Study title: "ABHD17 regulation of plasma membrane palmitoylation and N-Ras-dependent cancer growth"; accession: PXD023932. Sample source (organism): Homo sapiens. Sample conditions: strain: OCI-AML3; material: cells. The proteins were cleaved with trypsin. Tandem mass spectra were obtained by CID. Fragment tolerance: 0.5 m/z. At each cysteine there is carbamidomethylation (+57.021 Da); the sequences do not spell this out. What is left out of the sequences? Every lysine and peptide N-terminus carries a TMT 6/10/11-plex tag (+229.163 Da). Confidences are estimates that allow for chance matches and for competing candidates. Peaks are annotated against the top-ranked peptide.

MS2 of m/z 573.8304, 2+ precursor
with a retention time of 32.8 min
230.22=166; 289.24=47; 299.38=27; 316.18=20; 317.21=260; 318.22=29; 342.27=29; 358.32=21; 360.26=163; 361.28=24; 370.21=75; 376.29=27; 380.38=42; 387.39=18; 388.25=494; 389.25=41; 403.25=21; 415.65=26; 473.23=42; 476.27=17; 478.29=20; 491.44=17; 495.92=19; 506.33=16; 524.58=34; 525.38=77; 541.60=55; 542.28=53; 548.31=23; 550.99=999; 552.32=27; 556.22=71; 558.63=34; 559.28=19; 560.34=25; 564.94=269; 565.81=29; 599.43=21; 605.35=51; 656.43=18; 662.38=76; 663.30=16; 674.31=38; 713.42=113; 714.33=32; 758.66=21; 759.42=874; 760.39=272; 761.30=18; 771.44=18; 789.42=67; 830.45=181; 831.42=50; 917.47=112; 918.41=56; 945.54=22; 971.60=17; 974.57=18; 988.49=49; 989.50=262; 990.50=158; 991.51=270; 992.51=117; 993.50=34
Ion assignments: 376.29 = y1 +K, 548.31 = y3 +GS[+27.9949], 605.35 = y4 +G, 662.38 = y5 +G, 759.42 = y6 +P, 380.38 = y6(2+), 830.45 = y7 +A, 317.21 = b1 +S, 388.25 = b2 +A, 542.28 = b4 +PG, 599.43 = b5 +G, 771.44 = b7 +GS[+27.9949], 358.32 = y1-18, 473.23 = y2-18, 370.21 = b2-18, 289.24 = a1, 360.26 = a2, 564.94 = prec-18(2+), 389.25 = b2 isotope, 663.30 = y5 isotope, 760.39 = y6 isotope, 831.42 = y7 isotope
Putative peptide: SAPGGGS[+27.9949]K
Confidence: fairly high
Modified residues: formylation on S7
Monoisotopic mass: 1145.6446 Da
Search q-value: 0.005
Protein's organism: Homo sapiens
Order not fixed by the main ion series: G6-S7